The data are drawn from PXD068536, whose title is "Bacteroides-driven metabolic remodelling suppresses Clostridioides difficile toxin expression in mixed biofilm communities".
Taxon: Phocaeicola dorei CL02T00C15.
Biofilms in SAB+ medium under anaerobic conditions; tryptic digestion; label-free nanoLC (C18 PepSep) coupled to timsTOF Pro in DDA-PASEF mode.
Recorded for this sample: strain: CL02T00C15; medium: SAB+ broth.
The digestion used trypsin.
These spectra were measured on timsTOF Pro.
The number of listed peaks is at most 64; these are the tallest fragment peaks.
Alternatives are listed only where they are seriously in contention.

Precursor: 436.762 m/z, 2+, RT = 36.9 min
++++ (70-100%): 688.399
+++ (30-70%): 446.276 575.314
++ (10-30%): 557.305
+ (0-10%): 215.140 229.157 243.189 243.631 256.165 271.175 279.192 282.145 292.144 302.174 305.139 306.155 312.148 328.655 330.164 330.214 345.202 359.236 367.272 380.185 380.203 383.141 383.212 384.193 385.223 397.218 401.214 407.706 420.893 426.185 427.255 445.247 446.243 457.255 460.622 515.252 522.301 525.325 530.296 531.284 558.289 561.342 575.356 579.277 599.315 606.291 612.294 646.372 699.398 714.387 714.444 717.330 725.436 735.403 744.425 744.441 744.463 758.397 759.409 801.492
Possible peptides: {"ALLESIAR": 0.98}
Mods: none
Formula: C38H69N11O12
Protein: Enoyl-[acyl-carrier-protein] reductase [NADH] (CE91St7_23240, A0A076ISS5)
Protein positions: 168-175
Protein's organism: Phocaeicola dorei
Neutral mass: 871.509 Da
Fragment ions: y6 at 688.399 | y5 at 575.314 | y4 at 446.276 | y5-H2O at 557.305 | y5-NH3 at 558.289 | y3 at 359.236 | LES internal at 330.164 | y7 at 801.492 | b4 at 427.255